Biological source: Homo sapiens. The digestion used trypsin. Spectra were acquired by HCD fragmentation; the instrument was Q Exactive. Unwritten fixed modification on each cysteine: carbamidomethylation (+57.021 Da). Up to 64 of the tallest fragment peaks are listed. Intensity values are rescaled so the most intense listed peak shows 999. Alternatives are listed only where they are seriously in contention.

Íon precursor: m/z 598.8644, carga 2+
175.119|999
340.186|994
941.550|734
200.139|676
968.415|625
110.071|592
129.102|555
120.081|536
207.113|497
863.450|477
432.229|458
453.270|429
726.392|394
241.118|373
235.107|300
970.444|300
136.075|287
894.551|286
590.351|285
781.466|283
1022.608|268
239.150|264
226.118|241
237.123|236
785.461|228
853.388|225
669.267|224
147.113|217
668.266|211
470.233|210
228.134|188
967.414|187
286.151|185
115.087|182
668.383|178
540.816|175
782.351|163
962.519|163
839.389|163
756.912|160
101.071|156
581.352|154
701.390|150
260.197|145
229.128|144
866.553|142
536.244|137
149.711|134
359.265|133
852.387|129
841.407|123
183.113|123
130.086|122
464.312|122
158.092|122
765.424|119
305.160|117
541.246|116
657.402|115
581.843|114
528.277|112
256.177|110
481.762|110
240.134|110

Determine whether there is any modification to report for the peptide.
No, none.

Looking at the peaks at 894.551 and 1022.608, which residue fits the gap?
Gap: 128.057 | Match: glutamine (Q) | Residue mass: 128.059

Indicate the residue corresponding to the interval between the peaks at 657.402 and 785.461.
That is a gap of 128.059, so it matches glutamine (Q) (residue mass 128.059).

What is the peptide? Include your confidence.
VRGVQQLIQR
Certainty: 0.99

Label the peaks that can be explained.
101.071 immonium Q, 158.092 y(1)-NH3, 175.119 y(1), 239.150 b(2)-NH3, 256.177 b(2), 286.151 y(2)-NH3, 540.816 y(9)-NH3 2+, 590.351 prec-NH3 2+, 657.402 y(5), 668.383 b(6), 781.466 b(7), 785.461 y(6), 866.553 a(8), 894.551 b(8), 941.550 y(8), 1022.608 b(9)

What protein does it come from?
Xaa-Pro aminopeptidase 3 (XPNPEP3, Q9NQH7), residues 233 to 242.

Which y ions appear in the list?
y1, y5, y6 and y8.

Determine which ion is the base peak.
The annotation at m/z 175.119 is y(1), which stands for the last residue (R), charge 1+.

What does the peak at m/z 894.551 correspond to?
m/z 894.551, ion b(8), the first 8 residues (VRGVQQLI), charge 1+.